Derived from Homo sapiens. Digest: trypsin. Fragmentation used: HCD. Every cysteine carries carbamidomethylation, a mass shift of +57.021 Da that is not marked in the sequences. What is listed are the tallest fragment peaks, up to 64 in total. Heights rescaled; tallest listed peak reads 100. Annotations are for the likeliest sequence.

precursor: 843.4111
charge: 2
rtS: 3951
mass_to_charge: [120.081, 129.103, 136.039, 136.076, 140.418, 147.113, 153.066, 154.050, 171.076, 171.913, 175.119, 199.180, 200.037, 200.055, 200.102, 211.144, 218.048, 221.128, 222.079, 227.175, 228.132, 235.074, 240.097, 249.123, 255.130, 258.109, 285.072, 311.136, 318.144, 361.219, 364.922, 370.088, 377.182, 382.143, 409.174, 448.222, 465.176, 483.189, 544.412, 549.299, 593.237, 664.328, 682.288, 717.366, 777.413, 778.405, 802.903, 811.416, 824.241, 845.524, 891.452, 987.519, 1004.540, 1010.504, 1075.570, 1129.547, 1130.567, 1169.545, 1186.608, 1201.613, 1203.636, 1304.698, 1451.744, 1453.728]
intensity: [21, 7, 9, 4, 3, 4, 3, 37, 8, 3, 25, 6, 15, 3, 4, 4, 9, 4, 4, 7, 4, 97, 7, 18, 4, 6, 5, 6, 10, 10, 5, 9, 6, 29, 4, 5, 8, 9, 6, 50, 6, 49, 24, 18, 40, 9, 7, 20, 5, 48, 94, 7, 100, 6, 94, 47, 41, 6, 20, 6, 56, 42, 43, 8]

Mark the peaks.
y1 at 175.119, y3 at 361.219, y5 at 549.299, y6 at 664.328, y7 at 777.413, y8 at 891.452, y9 at 1004.540, y10 at 1075.570, y11 at 1203.636, y12 at 1304.698, y13 at 1451.744, b2 at 235.074, b3 at 382.143, b4 at 483.189, b6 at 682.288, y9-NH3 at 987.519, y11-NH3 at 1186.608, y13-H2O²⁺ at 717.366, b2-CH4SO at 171.076, b3-CH4SO at 318.144, b4-H2O at 465.176, b5-H2O at 593.237, p-CH4SO²⁺ at 811.416, int QA at 200.102, int FT-CO at 221.128, int LN at 228.132, int FT at 249.123, int FTQ at 377.182, int FTQA at 448.222, Imm-F at 120.081

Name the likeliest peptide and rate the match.
- SM(+15.99)FTQALNLDSTSVR (0.99)